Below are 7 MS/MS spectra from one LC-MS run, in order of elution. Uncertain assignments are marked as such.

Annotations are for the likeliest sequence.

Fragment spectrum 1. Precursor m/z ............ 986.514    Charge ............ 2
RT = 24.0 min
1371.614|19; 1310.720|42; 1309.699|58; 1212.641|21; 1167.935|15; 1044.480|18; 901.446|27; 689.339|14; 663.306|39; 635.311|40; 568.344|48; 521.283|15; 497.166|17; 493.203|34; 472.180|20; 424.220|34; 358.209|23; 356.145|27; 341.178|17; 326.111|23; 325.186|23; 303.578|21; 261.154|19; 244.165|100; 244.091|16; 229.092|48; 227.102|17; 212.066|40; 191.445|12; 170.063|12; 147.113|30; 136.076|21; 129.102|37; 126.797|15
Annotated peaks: 147.11 (y1 +K), 244.17 (y2 +P), 358.21 (y3 +N), 568.34 (y5 +PL), 1309.70 (y12), 901.45 (y16^2+), 663.31 (b6), 129.10 (y1-H2O), 341.18 (y3-NH3), 635.31 (a6), 325.19 (internal PLN), 356.15 (internal PEE), 493.20 (internal PEEH)
Best hit: VAPEEHPVLMTEAPLNPK
Posterior probability: 90%
Molecular formula: C88H142N22O27S
Monoisotopic mass: 1971.0135 Da
Matched intensity: 52%
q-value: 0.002
Source protein: Actin-2 (H312_02253, A0A059F032)

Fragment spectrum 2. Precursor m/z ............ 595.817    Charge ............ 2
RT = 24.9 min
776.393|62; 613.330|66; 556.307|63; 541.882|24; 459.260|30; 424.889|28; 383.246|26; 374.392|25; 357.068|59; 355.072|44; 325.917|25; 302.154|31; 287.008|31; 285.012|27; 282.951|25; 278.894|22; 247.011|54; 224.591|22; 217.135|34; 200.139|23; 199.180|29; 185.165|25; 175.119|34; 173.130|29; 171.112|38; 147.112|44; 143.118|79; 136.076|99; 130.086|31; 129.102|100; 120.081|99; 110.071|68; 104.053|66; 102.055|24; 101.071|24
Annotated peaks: 147.11 (y1 +K), 459.26 (y5), 556.31 (y6 +P), 613.33 (y7 +G), 776.39 (y8 +Y), 171.11 (b2 +GI), 302.15 (b3 +M), 129.10 (y1-H2O), 130.09 (y1-NH3), 143.12 (a2), 104.05 (Imm-M), 136.08 (Imm-Y)
Best hit: GIMLYGPPGTGK
Posterior probability: 95%
Molecular formula: C54H87N13O15S
Monoisotopic mass: 1189.6165 Da
Matched intensity: 47%
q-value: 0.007
Source protein: Vesicular-fusion protein SEC18 (H312_01155, A0A059F2H8)

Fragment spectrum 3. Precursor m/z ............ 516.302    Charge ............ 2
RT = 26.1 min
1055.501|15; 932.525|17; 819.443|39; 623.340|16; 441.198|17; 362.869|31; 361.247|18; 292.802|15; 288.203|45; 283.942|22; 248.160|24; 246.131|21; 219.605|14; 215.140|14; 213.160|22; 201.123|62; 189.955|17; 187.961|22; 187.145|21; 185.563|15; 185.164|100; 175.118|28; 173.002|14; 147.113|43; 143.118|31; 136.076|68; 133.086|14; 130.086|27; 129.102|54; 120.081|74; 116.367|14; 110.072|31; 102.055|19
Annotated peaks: 147.11 (y1 +K), 248.16 (y2 +T), 361.25 (y3 +L), 819.44 (y7), 932.53 (y8 +L), 213.16 (b2 +VL), 129.10 (y1-H2O), 130.09 (y1-NH3), 185.16 (a2), 102.06 (Imm-E)
Best hit: VLDELTLTK
Posterior probability: 90%
Molecular formula: C46H82N10O16
Monoisotopic mass: 1030.5910 Da
Matched intensity: 37%
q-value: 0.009
Source protein: Keratin, type I cytoskeletal 10 (KRT10, P13645)

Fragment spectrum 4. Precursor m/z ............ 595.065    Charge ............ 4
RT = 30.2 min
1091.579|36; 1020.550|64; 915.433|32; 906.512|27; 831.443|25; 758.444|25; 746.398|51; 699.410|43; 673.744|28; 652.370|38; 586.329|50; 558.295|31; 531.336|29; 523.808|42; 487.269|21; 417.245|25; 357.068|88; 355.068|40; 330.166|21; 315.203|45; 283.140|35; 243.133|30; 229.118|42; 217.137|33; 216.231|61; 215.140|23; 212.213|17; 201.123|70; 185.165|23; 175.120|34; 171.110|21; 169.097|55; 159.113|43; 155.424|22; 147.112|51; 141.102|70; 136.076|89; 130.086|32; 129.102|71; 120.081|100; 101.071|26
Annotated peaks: 175.12 (y1 +R), 487.27 (y5), 586.33 (y6 +V), 699.41 (y7 +I), 523.81 (y10^2+ +PHI), 315.20 (b3 +SVK), 558.30 (b5 +QD), 915.43 (b8 +IED), 169.10 (b2-H2O), 159.11 (a2), 330.17 (internal LES), 101.07 (Imm-Q)
Best hit: SVKQDIEDLESSPHIIVGTPGR
Posterior probability: 90%
Molecular formula: C102H169N29O36
Monoisotopic mass: 2376.2285 Da
Matched intensity: 26%
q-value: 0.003
Source protein: Uncharacterized protein (H312_02877, A0A059EXT2)

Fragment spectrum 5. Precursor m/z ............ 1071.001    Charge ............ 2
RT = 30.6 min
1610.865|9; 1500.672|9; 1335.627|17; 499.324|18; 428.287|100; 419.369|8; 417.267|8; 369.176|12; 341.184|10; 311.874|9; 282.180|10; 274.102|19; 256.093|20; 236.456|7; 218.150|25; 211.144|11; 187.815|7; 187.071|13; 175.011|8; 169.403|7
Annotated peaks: 218.15 (y2 +AK), 428.29 (y4 +PL), 499.32 (y5 +A), 1335.63 (y12), 187.07 (b2 +GE), 274.10 (b3 +S), 256.09 (b3-H2O), 369.18 (b4-H2O), 211.14 (internal PL), 282.18 (internal LAP)
Best hit: GESIFSNASC[Carbamidomethyl]TTNC[Carbamidomethyl]LAPLAK
Posterior probability: 90%
Molecular formula: C89H145N25O32S2
Monoisotopic mass: 2139.9929 Da
Matched intensity: 75%
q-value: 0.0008
Source protein: Glyceraldehyde-3-phosphate dehydrogenase (H312_01383, A0A059F1L6)

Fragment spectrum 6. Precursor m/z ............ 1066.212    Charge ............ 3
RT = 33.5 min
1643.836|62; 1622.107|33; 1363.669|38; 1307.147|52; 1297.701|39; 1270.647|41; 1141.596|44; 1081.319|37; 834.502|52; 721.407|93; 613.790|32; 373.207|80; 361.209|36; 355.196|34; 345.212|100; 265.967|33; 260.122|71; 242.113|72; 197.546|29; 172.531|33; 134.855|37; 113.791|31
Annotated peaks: 721.41 (y6), 361.21 (y6^2+), 834.50 (y7 +L), 1141.60 (y10 +GYS), 1270.65 (y11 +E), 1643.84 (y14 +PIY), 260.12 (b3 +TTG), 373.21 (b4 +I), 242.11 (b3-H2O), 355.20 (b4-H2O), 345.21 (a4)
Best hit: TTGIVLDSGDGVTHTVPIYEGYSLPHAIQR
Posterior probability: 60%

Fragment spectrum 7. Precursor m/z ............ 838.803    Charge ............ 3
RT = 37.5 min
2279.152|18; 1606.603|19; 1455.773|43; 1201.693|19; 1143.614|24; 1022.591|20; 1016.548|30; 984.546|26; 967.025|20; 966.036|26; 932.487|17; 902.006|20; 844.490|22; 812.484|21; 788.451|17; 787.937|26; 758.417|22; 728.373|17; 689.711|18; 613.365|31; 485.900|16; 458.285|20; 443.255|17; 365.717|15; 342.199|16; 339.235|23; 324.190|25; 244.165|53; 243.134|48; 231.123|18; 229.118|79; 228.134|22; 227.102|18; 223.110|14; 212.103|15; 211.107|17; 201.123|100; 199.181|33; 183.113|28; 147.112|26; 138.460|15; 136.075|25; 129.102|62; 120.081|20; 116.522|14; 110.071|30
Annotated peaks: 147.11 (y1 +K), 244.17 (y2 +P), 443.26 (y4 +AQ), 613.37 (y6 +GI), 1455.77 (y13), 966.04 (y17^2+), 1022.59 (y18^2+ +L), 229.12 (b2 +EV), 342.20 (b3 +I), 129.10 (y1-H2O), 211.11 (b2-H2O), 324.19 (b3-H2O), 201.12 (a2), 227.10 (internal PE), 228.13 (internal NL), 243.13 (internal IE), 339.24 (internal PIK), 110.07 (Imm-H), 120.08 (Imm-F)
Best hit: EVIELPIKHPELFENLGIAQPK
Posterior probability: 90%
Molecular formula: C117H188N28O33
Monoisotopic mass: 2513.3894 Da
Matched intensity: 55%
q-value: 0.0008
Source protein: 26S proteasome regulatory subunit 8 homolog (H312_01335, A0A059F2B6)

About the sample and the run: Sampled organism(s): Anncaliia algerae. The study sought new polar tube proteins of the microsporidian Anncaliia algerae. Polar tubes were purified from germinated spores, and their proteins were extracted in three ways (total extract, SDS extract, and sequential SDS then DTT extract) and identified by LC-MS/MS. The sample: material: purified polar tubes from germinated spores; extract: total extract: 2.5% SDS with 100 mM DTT. Digestion: trypsin. These are HCD spectra acquired on Q Exactive HF.